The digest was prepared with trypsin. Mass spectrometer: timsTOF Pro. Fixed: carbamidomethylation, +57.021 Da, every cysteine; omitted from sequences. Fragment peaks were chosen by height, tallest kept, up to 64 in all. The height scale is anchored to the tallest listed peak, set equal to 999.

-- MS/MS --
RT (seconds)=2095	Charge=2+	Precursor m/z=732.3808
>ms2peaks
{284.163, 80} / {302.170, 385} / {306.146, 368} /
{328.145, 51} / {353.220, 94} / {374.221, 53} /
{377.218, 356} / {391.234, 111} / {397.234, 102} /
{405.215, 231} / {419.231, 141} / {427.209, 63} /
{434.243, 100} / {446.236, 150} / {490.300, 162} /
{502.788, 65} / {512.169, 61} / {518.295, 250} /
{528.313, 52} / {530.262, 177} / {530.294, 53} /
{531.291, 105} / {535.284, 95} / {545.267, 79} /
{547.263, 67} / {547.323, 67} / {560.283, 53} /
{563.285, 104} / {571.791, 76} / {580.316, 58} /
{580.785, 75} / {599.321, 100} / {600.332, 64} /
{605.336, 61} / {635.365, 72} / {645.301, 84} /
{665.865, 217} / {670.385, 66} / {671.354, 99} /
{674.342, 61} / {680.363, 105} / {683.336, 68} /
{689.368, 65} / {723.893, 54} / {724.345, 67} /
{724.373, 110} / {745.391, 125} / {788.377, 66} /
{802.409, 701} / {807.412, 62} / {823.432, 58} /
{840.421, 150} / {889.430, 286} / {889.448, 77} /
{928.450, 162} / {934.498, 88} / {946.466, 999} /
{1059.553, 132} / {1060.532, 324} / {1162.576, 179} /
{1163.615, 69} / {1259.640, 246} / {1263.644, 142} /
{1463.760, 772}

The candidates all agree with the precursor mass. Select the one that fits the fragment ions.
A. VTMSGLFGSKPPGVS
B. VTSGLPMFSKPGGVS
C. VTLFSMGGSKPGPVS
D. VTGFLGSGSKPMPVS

The answer is VTGFLGSGSKPMPVS, option D. Totals of matched b and y ions: 2 for A, 2 for B, 4 for C and 13 for D.

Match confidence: 99%
Assignments:
ion	m/z
y3-H2O	284.16
y3	302.17
internal TGF	306.15
a4	377.22
b4	405.22
internal TGFL	419.23
a5	490.30
b5	518.30
y5	530.26
b14-NH3(2+)	671.35
y14-NH3(2+)	674.34
y7	745.39
y8	802.41
y9	889.45
y10-H2O	928.45
b10	934.50
y10	946.47
y11	1059.55
b12	1162.58
b13	1259.64
y13	1263.64
prec	1463.76